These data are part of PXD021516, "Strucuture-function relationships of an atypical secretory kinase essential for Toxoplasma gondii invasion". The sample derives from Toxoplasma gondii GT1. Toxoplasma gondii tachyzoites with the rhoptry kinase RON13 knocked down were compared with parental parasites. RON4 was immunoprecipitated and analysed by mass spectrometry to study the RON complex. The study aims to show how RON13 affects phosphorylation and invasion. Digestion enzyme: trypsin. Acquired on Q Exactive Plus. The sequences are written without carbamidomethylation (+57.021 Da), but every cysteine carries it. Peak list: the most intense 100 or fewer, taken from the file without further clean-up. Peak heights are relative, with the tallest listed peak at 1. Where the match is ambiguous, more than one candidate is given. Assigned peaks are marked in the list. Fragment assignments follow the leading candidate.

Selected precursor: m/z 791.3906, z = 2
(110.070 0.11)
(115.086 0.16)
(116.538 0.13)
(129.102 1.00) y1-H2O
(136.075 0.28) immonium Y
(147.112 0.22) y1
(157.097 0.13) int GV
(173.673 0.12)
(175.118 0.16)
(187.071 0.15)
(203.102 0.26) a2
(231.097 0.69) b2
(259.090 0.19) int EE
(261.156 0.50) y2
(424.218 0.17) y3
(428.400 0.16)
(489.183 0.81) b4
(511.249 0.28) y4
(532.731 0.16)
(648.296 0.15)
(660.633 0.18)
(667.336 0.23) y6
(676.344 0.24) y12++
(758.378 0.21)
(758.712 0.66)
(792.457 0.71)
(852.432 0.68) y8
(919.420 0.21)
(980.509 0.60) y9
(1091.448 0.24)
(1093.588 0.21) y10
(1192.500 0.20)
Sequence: TEEELKANGVSYNK (99%)
Formula: C67H108N18O26; Bond coverage: 9 of 13; Protein: Dihydrolipoyl dehydrogenase (TGGT1_206470, A0A125YH62); Location: 415-428; Organism: Toxoplasma gondii